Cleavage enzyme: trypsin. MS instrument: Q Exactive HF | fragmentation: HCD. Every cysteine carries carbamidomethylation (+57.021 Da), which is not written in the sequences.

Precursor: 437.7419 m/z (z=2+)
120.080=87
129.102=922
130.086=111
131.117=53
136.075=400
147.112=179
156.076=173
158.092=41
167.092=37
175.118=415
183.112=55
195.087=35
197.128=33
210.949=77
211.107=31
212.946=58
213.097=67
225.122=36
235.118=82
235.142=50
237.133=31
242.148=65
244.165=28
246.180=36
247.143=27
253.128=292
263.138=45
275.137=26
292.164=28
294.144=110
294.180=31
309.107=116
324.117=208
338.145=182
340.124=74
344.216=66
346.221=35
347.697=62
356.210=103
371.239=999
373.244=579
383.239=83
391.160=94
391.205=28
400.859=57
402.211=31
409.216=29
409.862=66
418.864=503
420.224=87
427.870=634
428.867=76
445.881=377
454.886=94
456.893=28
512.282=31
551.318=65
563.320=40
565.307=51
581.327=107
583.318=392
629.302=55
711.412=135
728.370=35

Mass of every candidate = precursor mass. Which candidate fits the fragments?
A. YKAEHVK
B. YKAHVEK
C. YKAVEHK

It's A: YKAEHVK. b and y ions matched in the spectrum: 10 for A, 7 for B and 7 for C.

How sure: 0.99
Fragment ions:
ion	m/z
y1-H2O	129.102
y1-NH3	130.086
imm. Y	136.075
y1	147.112
y2	246.180
b2-NH3	275.137
b2	292.164
y6-NH3^2	347.697
y6^2	356.210
y3	383.239
y4	512.282
y5-H2O	565.307
y5	583.318
b5	629.302
y6	711.412
b6	728.370